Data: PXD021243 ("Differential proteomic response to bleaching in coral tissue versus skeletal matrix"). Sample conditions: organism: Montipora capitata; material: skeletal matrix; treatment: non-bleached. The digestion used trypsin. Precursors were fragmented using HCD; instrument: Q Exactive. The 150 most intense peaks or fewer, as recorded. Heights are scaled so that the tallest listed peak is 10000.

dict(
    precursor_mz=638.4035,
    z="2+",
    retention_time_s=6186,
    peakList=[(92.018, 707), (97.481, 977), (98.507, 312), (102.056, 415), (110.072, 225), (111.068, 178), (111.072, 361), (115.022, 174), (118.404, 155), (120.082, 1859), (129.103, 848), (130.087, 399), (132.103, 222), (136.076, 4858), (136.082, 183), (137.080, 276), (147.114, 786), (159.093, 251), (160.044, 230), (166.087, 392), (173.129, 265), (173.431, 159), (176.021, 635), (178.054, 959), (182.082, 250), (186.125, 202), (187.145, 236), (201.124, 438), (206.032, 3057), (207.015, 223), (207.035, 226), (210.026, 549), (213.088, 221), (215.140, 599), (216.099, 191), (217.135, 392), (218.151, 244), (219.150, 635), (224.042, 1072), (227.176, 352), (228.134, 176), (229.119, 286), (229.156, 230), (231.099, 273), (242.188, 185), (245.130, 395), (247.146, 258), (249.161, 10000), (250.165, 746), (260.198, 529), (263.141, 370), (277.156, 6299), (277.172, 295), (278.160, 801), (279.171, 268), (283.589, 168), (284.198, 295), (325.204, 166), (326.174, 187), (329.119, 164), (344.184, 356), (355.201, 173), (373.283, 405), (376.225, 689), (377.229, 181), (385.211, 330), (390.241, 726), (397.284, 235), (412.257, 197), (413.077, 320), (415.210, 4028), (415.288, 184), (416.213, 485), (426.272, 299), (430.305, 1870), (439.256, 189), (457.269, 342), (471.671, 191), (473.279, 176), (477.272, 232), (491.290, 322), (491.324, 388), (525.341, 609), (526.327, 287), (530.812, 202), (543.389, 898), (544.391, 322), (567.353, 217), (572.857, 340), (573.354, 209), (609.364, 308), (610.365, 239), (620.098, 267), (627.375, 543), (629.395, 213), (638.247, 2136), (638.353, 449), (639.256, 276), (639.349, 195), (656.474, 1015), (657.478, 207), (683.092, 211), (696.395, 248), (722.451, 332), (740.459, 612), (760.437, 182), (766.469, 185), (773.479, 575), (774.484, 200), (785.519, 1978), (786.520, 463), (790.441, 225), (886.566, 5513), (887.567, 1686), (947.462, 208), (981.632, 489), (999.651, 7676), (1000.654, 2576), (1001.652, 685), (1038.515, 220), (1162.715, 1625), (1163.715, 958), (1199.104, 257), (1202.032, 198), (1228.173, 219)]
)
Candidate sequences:
- IYLTELIGLLK, probability 0.99
Modifications: none | Calculated monoisotopic mass: 1274.7850 Da | Mass error: +5.9 ppm | Cleavages seen: 10 of 10 | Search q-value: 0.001 | Neutral mass: 1274.792 Da
Ion assignments:
| m/z | ion |
|---|---|
| 102.056 | imm. E |
| 129.103 | y1-H2O |
| 130.087 | y1-NH3 |
| 136.076 | imm. Y |
| 137.080 | imm. Y isotope |
| 147.114 | y1 |
| 187.145 | int LT-CO |
| 213.088 | int TE-H2O |
| 215.140 | int LT |
| 227.176 | int LI |
| 231.099 | int TE |
| 242.188 | y2-H2O |
| 249.161 | a2 |
| 250.165 | a2 isotope |
| 260.198 | y2 |
| 277.156 | b2 |
| 278.160 | b2 isotope |
| 284.198 | int LIG |
| 326.174 | int LTE-H2O |
| 344.184 | int LTE |
| 373.283 | y3 |
| 390.241 | b3 |
| 397.284 | int LIGL |
| 430.305 | y4 |
| 457.269 | int LTEL |
| 473.279 | b4-H2O |
| 491.290 | b4 |
| 491.324 | y9-H2O++ |
| 543.389 | y5 |
| 544.391 | y5 isotope |
| 572.857 | y10-H2O++ |
| 573.354 | y10-H2O++ isotope |
| 629.395 | prec-H2O++ |
| 656.474 | y6 |
| 657.478 | y6 isotope |
| 785.519 | y7 |
| 786.520 | y7 isotope |
| 886.566 | y8 |
| 887.567 | y8 isotope |
| 981.632 | y9-H2O |
| 999.651 | y9 |
| 1000.654 | y9 isotope |
| 1001.652 | y9 2nd isotope |
| 1162.715 | y10 |
| 1163.715 | y10 isotope |